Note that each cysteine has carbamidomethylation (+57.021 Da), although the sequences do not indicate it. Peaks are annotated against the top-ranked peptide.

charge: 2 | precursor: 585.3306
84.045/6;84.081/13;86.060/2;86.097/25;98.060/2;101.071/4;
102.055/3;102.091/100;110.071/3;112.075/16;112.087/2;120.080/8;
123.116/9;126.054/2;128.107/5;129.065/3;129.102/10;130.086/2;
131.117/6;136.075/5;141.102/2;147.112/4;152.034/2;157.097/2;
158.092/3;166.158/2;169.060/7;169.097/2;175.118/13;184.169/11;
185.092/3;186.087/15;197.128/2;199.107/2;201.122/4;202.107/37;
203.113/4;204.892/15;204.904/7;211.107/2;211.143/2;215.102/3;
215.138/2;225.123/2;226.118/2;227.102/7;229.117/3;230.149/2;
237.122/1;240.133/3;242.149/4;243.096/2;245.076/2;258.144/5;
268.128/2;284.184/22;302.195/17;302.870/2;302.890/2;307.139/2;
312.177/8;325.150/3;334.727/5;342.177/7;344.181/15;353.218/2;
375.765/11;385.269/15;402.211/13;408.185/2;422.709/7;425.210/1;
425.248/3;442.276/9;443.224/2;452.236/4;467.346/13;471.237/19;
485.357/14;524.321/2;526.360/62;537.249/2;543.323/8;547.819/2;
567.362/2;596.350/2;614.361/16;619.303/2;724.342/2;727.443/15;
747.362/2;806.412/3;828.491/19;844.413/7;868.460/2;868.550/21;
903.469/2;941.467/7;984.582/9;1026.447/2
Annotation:
mz,ion
175.118,y1
442.276,y4
543.323,y5
614.361,y6
727.443,y7
828.491,y8
984.582,y9
186.087,b2
342.177,b3
443.224,b4
425.248,y4-NH3
596.350,y6-H2O
547.819,y10-H2O++
169.060,b2-NH3
325.150,b3-NH3
425.210,b4-H2O
158.092,a2
84.045,immonium Q-NH3
86.097,immonium L/I
101.071,immonium Q
112.087,immonium R-NH3
Candidates:
  GQK[+27.9949]TLATPAVR (fairly high)
Mods: formylation on K3 | Calculated mass: 1168.6564 Da | Explained intensity: 22% | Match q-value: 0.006 | Protein match: Lipoamide acyltransferase component of branched-chain alpha-keto acid dehydrogenase complex, mitochondrial (Dbt, P53395) | Observed mass: 1168.647 Da

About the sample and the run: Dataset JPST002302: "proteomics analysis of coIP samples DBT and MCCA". Species: Mus musculus. The sample: treatment: anti-DBT antibody pull-down. Proteolytic enzyme: trypsin. Fragmentation was carried out by HCD, with Q Exactive as the instrument.